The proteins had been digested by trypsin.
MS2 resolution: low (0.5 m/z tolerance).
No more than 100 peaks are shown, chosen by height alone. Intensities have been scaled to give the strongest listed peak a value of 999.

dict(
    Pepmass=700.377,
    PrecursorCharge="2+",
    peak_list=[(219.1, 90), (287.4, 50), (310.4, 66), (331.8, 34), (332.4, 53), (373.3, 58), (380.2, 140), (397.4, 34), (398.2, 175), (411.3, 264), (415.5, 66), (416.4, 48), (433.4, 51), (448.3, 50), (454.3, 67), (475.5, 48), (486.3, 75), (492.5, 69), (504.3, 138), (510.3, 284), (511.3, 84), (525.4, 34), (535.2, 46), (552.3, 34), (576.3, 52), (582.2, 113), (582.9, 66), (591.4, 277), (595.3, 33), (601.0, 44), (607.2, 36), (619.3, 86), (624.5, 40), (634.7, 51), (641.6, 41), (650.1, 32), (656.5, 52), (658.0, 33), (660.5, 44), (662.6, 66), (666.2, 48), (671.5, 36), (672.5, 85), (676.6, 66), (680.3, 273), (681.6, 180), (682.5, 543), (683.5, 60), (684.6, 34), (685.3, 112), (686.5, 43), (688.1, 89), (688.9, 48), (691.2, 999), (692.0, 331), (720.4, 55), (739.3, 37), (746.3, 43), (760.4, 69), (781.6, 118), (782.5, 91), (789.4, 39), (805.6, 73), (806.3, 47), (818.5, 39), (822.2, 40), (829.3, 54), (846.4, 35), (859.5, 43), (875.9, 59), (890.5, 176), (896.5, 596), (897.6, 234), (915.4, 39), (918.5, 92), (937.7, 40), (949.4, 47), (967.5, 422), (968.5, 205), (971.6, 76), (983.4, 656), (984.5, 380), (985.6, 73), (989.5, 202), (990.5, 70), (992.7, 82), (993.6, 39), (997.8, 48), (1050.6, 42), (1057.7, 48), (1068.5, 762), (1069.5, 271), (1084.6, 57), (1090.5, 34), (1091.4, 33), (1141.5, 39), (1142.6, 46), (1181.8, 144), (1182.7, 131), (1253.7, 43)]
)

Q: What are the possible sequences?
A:
1. FAITADTGIVTYK | 0.99

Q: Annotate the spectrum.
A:
- 219.1: b2
- 411.3: y3
- 486.3: b5-H2O
- 504.3: b5
- 510.3: y4
- 511.3: y4+i
- 591.4: y11²⁺ or a6
- 619.3: b6
- 680.3: y6
- 691.2: prec-H2O²⁺
- 720.4: b7
- 781.6: y7
- 890.5: b9
- 896.5: y8
- 897.6: y8+i
- 967.5: y9
- 968.5: y9+i
- 971.6: b10-H2O
- 989.5: b10
- 990.5: b10+i
- 1050.6: y10-H2O
- 1068.5: y10
- 1069.5: y10+i
- 1181.8: y11
- 1182.7: y11+i
- 1253.7: b12

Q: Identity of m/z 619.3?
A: You are looking at b6 at m/z 619.3, which corresponds to the first 6 residues (FAITAD), charge 1+.

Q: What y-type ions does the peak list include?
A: y3, y4, y6, y7, y8, y9, y10 and y11.

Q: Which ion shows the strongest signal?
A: You are looking at prec-H2O²⁺ at m/z 691.2, which corresponds to the whole peptide after loss of water.

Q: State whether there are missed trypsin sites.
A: The peptide contains none.